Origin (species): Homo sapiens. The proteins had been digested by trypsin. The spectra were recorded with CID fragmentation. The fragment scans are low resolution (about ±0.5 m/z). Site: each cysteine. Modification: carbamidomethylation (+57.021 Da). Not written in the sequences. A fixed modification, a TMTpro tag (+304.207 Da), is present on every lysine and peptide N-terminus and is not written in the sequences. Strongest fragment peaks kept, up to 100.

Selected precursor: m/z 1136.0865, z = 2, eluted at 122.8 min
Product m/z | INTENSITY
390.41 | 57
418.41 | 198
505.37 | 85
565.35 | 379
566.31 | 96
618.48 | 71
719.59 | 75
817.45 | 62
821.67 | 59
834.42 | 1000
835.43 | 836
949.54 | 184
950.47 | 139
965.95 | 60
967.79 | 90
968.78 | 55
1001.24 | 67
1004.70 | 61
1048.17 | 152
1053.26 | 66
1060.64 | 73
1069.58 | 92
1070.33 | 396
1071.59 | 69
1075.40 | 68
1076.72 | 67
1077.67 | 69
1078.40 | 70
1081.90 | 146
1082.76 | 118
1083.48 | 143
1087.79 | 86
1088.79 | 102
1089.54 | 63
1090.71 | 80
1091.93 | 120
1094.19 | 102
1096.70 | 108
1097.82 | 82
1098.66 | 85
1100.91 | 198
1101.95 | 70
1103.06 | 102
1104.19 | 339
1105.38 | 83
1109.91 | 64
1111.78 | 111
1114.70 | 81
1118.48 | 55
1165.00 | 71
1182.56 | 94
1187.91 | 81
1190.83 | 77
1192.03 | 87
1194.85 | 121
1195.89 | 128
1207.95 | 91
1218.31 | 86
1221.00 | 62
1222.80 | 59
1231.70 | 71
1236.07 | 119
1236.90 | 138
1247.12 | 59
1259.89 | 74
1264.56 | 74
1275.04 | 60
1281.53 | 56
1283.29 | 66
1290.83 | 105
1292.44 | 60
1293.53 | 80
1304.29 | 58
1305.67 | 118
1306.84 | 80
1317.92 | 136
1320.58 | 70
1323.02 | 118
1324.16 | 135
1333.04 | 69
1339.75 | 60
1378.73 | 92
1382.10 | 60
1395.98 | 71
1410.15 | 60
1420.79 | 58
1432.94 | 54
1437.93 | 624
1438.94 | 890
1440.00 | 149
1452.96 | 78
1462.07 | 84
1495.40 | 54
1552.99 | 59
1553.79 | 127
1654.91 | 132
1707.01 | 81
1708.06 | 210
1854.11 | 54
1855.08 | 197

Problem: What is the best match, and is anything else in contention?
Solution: ISLTTFNIQDGPDFQDR
Reliability: 0.99
Also possible: none in contention

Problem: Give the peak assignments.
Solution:
834.42: y7
1437.93: b10
565.35: y4
418.41: b1 or y3
949.54: y8
950.47: y8 13C
1194.85: b8
1323.02: b9
566.31: y4 13C
967.79: b6
505.37: b2
1707.01: b13
719.59: b4
1060.64: y9-NH3
618.48: b3
1077.67: y9
817.45: y7-NH3
1420.79: b10-NH3
390.41: a1
968.78: b6 13C
1854.11: b14

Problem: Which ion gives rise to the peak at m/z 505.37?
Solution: The ion b2 accounts for m/z 505.37: the first 2 residues (IS), charge 1+.

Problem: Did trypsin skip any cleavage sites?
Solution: Count: 0.